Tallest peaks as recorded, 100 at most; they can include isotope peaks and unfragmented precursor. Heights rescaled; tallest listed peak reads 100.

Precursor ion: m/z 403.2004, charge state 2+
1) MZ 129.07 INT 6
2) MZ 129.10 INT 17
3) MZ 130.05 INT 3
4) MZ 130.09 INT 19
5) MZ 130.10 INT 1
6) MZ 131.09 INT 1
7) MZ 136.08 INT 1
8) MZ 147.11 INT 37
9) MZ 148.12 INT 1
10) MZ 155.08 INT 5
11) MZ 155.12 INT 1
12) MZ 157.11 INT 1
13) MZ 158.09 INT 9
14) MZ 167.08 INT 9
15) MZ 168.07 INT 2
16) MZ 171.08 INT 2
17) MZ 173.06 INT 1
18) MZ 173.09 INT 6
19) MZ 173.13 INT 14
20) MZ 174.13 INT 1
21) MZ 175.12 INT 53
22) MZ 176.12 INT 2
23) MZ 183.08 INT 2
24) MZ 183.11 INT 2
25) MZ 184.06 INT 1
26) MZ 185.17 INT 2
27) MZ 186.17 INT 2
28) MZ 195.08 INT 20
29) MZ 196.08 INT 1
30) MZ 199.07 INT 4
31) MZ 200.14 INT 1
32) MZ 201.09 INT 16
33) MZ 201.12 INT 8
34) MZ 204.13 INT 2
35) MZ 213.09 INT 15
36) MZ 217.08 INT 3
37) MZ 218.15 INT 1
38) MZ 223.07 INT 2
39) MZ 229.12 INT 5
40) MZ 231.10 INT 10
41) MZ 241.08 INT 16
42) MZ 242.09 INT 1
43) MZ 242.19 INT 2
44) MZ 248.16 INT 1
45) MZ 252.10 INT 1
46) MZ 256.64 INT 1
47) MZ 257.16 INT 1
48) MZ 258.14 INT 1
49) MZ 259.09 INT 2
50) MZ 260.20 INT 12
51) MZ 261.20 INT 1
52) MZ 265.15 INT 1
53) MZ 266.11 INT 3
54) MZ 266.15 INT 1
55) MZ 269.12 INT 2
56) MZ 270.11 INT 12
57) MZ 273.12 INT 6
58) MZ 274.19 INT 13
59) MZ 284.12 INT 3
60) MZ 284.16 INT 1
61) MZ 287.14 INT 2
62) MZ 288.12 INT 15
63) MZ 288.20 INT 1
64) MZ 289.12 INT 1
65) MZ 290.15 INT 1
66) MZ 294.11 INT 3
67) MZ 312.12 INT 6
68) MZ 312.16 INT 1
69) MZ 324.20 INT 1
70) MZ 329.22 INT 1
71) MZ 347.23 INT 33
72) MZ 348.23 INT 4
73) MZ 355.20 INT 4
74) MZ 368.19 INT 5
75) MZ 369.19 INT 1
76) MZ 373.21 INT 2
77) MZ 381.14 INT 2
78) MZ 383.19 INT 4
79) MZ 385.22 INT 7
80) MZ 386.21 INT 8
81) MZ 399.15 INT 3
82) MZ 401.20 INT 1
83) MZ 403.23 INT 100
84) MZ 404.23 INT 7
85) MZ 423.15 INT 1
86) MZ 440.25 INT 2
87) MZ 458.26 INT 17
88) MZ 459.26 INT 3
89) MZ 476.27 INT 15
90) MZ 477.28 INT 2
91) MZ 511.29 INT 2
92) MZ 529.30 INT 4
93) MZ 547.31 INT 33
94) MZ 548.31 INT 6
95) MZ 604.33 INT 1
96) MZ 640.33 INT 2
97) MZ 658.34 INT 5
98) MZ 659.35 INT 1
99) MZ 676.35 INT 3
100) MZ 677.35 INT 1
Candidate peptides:
- EEAESIK | 99%
Modified residues: none
Formula: C33H56N8O15
Monoisotopic mass: 804.3865 Da
Share of listed intensity explained: 41%
Order taken from the database: none
Fragment ions: y1-H2O at 129.10, y1-NH3 at 130.09, y1-NH3 iso1 at 131.09, y1 at 147.11, y1 iso1 at 148.12, a2 at 231.10, b2-H2O at 241.08, b2-H2O iso1 at 242.09, y2-H2O at 242.19, b2 at 259.09, y2 at 260.20, y2 iso1 at 261.20, y5-H2O²⁺ at 265.15, AES-H2O internal at 270.11, AES internal at 288.12, AES internal iso1 at 289.12, b3-H2O at 312.12, y3-H2O at 329.22, y3 at 347.23, y3 iso1 at 348.23, AESI internal at 401.20, y4-H2O at 458.26, y4-H2O iso1 at 459.26, y4 at 476.27, y4 iso1 at 477.28, y5-H2O at 529.30, y5 at 547.31, y5 iso1 at 548.31, y6-H2O at 658.34, y6-H2O iso1 at 659.35, y6 at 676.35, y6 iso1 at 677.35

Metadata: The sample derives from Moorella thermoacetica ATCC 39073. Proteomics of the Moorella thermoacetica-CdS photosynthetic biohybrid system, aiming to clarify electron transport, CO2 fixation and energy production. Recorded for this sample: strain: ATCC 39073. Digestion: trypsin. Instrument and fragmentation method: Orbitrap Fusion Lumos, HCD.